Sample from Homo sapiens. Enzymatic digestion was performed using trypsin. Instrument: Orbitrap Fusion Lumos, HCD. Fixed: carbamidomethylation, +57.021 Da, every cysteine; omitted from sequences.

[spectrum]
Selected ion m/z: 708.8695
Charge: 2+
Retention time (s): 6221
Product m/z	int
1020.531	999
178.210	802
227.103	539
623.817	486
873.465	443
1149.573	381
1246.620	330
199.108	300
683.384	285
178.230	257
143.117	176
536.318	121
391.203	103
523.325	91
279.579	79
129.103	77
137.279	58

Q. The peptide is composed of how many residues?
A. Residues: 11.

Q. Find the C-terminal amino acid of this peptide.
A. Arginine (R)

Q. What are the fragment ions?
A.
m/z 536.318: y4
m/z 683.384: y5 +F
m/z 873.465: y6 +W[Trp->Kynurenin]
m/z 1020.531: y7 +F
m/z 1149.573: y8 +E
m/z 1246.620: y9 +P
m/z 623.817: y9²⁺
m/z 143.117: a2
m/z 199.108: int. PE-CO
m/z 227.103: int. PE

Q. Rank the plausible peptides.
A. GIPEFW[Trp->Kynurenin]FTIFR, probability 90%

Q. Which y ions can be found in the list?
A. y4, y5, y6, y7, y8 and y9.

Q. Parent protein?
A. Nucleosome assembly protein 1-like 4 (NAP1L4, Q99733), residues 158 to 168.